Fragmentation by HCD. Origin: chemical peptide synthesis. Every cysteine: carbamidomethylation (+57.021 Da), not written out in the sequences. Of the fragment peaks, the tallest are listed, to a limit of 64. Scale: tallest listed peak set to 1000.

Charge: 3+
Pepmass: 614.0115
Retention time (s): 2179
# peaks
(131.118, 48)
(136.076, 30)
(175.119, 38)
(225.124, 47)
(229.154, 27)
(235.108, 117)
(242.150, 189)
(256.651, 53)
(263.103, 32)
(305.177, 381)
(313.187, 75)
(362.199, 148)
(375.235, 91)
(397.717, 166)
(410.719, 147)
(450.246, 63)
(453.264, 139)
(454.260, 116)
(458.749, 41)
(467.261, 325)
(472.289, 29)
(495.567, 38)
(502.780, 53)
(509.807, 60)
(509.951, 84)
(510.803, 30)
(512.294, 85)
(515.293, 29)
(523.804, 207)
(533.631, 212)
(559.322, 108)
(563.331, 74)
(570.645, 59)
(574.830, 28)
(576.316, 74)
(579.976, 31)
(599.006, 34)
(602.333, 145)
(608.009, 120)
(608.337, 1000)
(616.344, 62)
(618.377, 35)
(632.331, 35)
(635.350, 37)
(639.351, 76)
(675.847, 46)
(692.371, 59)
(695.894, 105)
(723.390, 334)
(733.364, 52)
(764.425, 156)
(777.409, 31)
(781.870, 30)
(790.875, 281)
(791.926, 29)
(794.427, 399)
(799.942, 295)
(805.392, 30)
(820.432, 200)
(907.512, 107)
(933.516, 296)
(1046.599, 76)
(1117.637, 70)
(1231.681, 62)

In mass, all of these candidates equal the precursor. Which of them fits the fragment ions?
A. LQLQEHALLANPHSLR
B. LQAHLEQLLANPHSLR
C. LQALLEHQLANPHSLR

Candidate B.

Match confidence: confident, 99%
Matched peaks: 175.119 = y1+; 225.124 = b2-NH3+; 242.150 = b2+; 256.651 = y4++; 305.177 = y5++; 313.187 = b3+; 362.199 = y6++; 375.235 = y3+; 397.717 = y7++; 410.719 = b7++; 450.246 = b4+; 454.260 = y8++; 458.749 = b8-NH3++; 467.261 = b8++; 509.951 = y13+++; 510.803 = y9++; 512.294 = y4+; 515.293 = b9-NH3++; 523.804 = b9++; 533.631 = y14+++; 559.322 = b10++; 563.331 = b5+; 574.830 = y10++; 576.316 = y15+++; 608.009 = p-H2O+++; 608.337 = p-NH3+++; 616.344 = b11++; 639.351 = y11++; 692.371 = b6+; 695.894 = y12++; 723.390 = y6+; 764.425 = y13++; 794.427 = y7+; 799.942 = y14++; 820.432 = b7+; 907.512 = y8+; 933.516 = b8+; 1046.599 = b9+; 1117.637 = b10+; 1231.681 = b11+